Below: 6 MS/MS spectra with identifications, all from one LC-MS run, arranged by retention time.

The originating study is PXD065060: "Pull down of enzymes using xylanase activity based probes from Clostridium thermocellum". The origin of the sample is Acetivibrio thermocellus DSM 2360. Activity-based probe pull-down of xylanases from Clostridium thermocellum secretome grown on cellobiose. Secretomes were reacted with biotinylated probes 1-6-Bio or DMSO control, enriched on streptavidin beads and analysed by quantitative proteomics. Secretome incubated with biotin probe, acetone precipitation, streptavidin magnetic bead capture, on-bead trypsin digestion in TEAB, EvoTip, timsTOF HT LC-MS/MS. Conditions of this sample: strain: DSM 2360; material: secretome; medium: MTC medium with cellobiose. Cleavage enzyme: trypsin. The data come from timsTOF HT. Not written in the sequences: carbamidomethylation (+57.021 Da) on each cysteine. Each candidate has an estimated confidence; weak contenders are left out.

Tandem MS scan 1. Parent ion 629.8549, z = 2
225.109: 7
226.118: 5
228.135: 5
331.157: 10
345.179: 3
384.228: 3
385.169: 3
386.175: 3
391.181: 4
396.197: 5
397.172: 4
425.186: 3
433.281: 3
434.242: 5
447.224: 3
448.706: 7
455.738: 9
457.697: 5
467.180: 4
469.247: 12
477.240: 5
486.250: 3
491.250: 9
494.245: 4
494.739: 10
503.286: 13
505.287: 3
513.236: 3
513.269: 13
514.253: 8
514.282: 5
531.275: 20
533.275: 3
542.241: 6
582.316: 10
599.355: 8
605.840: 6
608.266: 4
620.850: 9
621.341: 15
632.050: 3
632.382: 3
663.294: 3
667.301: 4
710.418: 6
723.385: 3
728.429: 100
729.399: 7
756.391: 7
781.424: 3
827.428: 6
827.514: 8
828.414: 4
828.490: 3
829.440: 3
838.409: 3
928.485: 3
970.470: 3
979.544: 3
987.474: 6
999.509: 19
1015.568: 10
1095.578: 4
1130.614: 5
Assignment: KDSTVPAGATAIK, 99%
Mods: none
Residues the ladder does not order: P6-G8, I12-K13
Peak annotations:
226.118 b2-H2O
331.157 b3
455.738 b10-H2O^2+
491.250 b11-H2O^2+
503.286 a5
513.269 b5-H2O
514.253 b5-NH3
531.275 b5
620.850 parent-H2O^2+
621.341 parent-NH3^2+
710.418 y8-H2O
728.429 y8
756.391 b8
827.428 b9
827.514 y9
928.485 b10
999.509 b11
1015.568 y11
1095.578 b12-NH3
1130.614 y12

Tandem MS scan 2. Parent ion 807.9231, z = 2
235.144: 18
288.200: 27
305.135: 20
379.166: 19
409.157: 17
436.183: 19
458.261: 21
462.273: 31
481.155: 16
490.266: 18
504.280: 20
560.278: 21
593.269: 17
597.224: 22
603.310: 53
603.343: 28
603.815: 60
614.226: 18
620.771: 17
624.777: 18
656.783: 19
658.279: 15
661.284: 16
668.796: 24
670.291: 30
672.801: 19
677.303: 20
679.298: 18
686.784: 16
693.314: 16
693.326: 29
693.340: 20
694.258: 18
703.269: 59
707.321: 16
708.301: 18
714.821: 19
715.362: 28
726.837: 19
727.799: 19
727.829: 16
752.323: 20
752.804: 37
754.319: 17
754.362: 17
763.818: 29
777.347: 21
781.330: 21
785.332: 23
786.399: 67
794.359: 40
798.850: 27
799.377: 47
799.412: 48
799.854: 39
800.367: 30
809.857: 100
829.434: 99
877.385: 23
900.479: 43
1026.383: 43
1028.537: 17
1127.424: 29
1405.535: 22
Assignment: KLSEEQAPEVSEIR, 99%
Mods: none
Residues the ladder does not order: K1-E4, P8-E9, S11-E12, I13-R14
Peak annotations:
288.200 y2
458.261 b4
504.280 y4
603.343 y5
715.362 b6
786.399 b7
799.412 parent-NH3^2+
829.434 y7
900.479 y8
1028.537 y9

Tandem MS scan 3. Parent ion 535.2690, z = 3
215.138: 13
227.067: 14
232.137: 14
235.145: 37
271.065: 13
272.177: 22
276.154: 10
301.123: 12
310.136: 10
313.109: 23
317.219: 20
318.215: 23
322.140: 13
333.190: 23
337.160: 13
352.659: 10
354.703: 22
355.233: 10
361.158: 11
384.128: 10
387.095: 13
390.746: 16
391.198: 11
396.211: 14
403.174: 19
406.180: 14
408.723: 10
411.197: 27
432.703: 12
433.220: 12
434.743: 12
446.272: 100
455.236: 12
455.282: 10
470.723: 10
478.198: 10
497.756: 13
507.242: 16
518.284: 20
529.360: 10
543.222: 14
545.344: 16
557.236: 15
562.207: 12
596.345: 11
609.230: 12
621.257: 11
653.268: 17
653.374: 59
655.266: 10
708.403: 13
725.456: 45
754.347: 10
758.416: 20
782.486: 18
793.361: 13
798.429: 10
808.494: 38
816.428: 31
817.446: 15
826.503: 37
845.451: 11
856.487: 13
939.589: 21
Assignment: QDCITAVYGAAHGIK, 90%
Mods: only the fixed ones
Residues the ladder does not order: Q1-V7, A10-H12, G13-K15
Peak annotations:
227.067 b2-NH3
317.219 y3
387.095 b3-NH3
408.723 y8^2+
596.345 y6
653.374 y7
816.428 y8

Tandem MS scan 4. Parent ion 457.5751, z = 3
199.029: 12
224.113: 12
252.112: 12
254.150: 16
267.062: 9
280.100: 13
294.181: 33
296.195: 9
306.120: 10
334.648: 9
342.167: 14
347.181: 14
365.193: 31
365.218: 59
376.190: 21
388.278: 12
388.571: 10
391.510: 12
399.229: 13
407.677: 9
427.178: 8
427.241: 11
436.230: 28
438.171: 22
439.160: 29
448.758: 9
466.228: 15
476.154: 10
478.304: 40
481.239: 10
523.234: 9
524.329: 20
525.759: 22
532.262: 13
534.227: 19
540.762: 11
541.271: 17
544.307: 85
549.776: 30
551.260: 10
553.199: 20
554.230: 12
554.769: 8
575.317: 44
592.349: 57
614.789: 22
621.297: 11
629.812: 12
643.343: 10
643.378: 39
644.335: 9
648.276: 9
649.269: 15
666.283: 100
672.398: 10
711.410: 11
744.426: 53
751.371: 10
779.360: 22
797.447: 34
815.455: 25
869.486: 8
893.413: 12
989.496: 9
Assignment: INHADDLNIAFK, 99%
Mods: none
Residues the ladder does not order: I1-H3, F11-K12
Peak annotations:
294.181 y2
347.181 b3-H2O
365.193 b3
365.218 y3
436.230 b4
438.171 int(NHAD)
439.160 int(HADD)
478.304 y4
534.227 b5-NH3
551.260 b5
575.317 y5-NH3
592.349 y5
648.276 b6-H2O
666.283 b6
751.371 a7
779.360 b7
893.413 b8
989.496 y9-NH3

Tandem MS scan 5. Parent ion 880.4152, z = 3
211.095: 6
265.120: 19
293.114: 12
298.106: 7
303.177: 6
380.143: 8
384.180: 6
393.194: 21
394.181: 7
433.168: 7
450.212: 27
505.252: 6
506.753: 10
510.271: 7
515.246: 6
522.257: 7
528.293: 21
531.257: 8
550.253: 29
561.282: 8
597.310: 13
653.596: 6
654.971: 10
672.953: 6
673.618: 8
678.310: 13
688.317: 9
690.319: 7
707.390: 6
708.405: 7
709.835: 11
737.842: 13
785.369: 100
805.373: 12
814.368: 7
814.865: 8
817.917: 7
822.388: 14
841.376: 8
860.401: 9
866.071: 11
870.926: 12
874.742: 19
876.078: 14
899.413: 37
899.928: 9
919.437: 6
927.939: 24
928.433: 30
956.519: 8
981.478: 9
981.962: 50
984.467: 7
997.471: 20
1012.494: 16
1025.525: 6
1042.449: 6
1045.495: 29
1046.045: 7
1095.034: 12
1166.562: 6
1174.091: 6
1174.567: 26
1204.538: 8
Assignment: YESAVQYRPAPDSYLNPCPQAGR, 99%
Mods: only the fixed ones
Residues the ladder does not order: Y1-E2, P9-A10, P11-Y14, P19-Q20, G22-R23
Peak annotations:
265.120 a2
293.114 b2
303.177 y3
380.143 b3
393.194 y7^2+
433.168 b4-H2O
450.212 y8^2+
506.753 y9^2+
522.257 a5
528.293 y5
550.253 b5
678.310 b6
688.317 y6
737.842 y13^2+
785.369 y7
805.373 b14-H2O^2+
814.368 b14^2+
814.865 b14^2+ isotope
841.376 b7
870.926 b15^2+
874.742 parent-NH3^3+
899.413 y8
899.928 y16^2+
919.437 b16-NH3^2+
927.939 b16^2+
928.433 b16^2+ isotope
981.478 y17^2+
997.471 b8
1012.494 y9
1045.495 y18^2+
1095.034 y19^2+
1204.538 b21^2+

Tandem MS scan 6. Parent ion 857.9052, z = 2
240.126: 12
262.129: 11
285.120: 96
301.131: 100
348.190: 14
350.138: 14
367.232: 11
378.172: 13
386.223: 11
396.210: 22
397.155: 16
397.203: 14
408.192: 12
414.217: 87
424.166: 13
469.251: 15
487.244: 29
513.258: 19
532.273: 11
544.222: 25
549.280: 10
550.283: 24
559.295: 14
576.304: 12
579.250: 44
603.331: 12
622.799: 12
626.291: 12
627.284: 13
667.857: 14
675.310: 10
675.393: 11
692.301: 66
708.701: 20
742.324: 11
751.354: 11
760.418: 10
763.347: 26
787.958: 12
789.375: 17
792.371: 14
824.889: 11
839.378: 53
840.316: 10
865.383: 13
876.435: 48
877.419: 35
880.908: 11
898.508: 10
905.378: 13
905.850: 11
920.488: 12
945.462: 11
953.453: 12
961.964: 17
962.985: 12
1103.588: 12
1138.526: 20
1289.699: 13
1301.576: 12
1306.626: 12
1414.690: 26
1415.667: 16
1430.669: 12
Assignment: HYIYDALPYFFHE, 99%
Mods: none
Residues the ladder does not order: H12-E13
Peak annotations:
285.120 y2
301.131 b2
350.138 int(YDA)
386.223 a3
396.210 b3-H2O
408.192 int(PYF)
414.217 b3
487.244 b8^2+
579.250 y4
692.301 b5
742.324 y5
763.347 b6
789.375 y12^2+
839.378 y6
876.435 b7
1138.526 y9
1301.576 y10
1414.690 y11
1430.669 b11